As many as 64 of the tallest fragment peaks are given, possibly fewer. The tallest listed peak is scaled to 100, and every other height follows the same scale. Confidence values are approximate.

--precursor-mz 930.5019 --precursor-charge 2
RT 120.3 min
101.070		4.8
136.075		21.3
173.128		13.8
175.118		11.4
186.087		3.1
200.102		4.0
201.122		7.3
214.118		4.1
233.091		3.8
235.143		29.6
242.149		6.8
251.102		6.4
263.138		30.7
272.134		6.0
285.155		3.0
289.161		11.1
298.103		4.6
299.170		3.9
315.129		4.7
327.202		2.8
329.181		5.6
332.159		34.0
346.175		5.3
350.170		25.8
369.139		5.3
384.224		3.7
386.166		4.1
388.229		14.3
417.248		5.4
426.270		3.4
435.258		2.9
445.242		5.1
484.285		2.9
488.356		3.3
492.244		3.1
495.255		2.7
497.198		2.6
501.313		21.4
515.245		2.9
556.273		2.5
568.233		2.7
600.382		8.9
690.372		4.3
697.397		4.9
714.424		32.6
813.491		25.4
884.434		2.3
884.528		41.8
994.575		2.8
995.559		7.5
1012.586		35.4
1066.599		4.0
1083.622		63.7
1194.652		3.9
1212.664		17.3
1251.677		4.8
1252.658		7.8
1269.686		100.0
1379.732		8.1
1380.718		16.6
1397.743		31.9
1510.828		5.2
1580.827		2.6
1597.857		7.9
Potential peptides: {"VYSLQGEAQAVNVLVNR": "secure, 99%"}
Modifications: none | Molecular formula: C81H134N24O26 | Theoretical neutral mass: 1858.9901 Da | Matched intensity: 94% | Source protein: Fatty acid synthase (FASN, A0ABI7YDG3) | Residues: 1221-1237 | Taxon: Felis catus | Observed mass: 1858.989 Da
Explained peaks:
101.070		4.8 "imm(Q)"
136.075		21.3 "imm(Y)"
173.128		13.8 "internal SL-CO"
175.118		11.4 "y1"
186.087		3.1 "internal QG"
200.102		4.0 "internal AQ"
201.122		7.3 "internal SL"
214.118		4.1 "internal VN"
233.091		3.8 "internal YS-H2O"
235.143		29.6 "a2"
242.149		6.8 "internal LQ"
251.102		6.4 "internal YS"
263.138		30.7 "b2"
272.134		6.0 "y2-NH3"
285.155		3.0 "internal AVN"
289.161		11.1 "y2"
298.103		4.6 "none"
299.170		3.9 "internal LQG"
315.129		4.7 "internal QGE"
327.202		2.8 "internal NVL"
329.181		5.6 "internal SLQ"
332.159		34.0 "b3-H2O"
346.175		5.3 "none"
350.170		25.8 "b3"
369.139		5.3 "none"
384.224		3.7 "internal AVNV"
386.166		4.1 "internal QGEA"
388.229		14.3 "y3"
417.248		5.4 "none"
426.270		3.4 "internal VNVL"
435.258		2.9 "none"
445.242		5.1 "b4-H2O"
484.285		2.9 "y4-NH3"
488.356		3.3 "none"
492.244		3.1 "internal YSLQ"
495.255		2.7 "none"
497.198		2.6 "none"
501.313		21.4 "y4"
515.245		2.9 "none"
556.273		2.5 "none"
568.233		2.7 "none"
600.382		8.9 "y5"
690.372		4.3 "y13-H2O++"
697.397		4.9 "y6-NH3"
714.424		32.6 "y6"
813.491		25.4 "y7"
884.434		2.3 "none"
884.528		41.8 "y8"
994.575		2.8 "none"
995.559		7.5 "y9-NH3"
1012.586		35.4 "y9"
1066.599		4.0 "y10-NH3"
1083.622		63.7 "y10"
1194.652		3.9 "y11-H2O"
1212.664		17.3 "y11"
1251.677		4.8 "y12-H2O"
1252.658		7.8 "y12-NH3"
1269.686		100.0 "y12"
1379.732		8.1 "y13-H2O"
1380.718		16.6 "y13-NH3"
1397.743		31.9 "y13"
1510.828		5.2 "y14"
1580.827		2.6 "y15-NH3"
1597.857		7.9 "y15"

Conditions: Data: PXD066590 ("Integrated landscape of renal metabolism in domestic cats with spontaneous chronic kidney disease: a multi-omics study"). The sample was sourced from Felis catus. Recorded for this sample: material: kidney cortex. Proteins were subjected to digestion with trypsin. Acquisition was done on Orbitrap Fusion Lumos.